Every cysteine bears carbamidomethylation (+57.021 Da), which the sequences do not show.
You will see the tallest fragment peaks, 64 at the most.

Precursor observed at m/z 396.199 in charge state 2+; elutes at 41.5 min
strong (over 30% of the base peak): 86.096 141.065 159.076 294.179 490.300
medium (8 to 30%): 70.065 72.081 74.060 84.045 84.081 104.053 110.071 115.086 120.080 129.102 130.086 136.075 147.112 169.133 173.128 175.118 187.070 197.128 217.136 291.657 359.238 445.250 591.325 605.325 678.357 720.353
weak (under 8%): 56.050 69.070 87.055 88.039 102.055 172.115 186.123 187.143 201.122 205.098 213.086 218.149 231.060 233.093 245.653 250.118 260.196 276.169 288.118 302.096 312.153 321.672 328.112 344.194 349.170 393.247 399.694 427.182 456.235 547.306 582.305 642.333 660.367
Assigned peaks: 147.112 = y1; 294.179 = y2; 393.247 = y3; 490.300 = y4; 245.653 = y4++; 605.325 = y5; 720.353 = y6; 187.070 = b2; 302.096 = b3; 129.102 = y1-H2O; 130.086 = y1-NH3; 276.169 = y2-H2O; 159.076 = a2; 312.153 = internal-DPV; 328.112 = internal-DDP; 344.194 = internal-PVF; 427.182 = internal-DDPV; 70.065 = immonium P; 72.081 = immonium V; 84.081 = immonium K-NH3; 88.039 = immonium D; 120.080 = immonium F
Possible sequences:
  ADDPVFK: 0.99
Chemical formula: C36H54N8O12; Share of listed intensity explained: 43%; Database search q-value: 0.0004; Measured neutral mass: 790.383 Da

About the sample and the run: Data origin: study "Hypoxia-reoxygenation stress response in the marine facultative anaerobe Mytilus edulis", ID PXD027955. The sample is from Mytilus edulis. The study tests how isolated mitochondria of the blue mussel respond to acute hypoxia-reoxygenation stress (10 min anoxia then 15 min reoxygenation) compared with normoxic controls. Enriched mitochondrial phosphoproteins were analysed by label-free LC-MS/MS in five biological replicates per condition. Sample details: material: digestive gland mitochondria; extract: phosphoprotein enrichment; treatment: normoxic control. Enzyme used for proteolysis: trypsin. Data acquired on Q Exactive.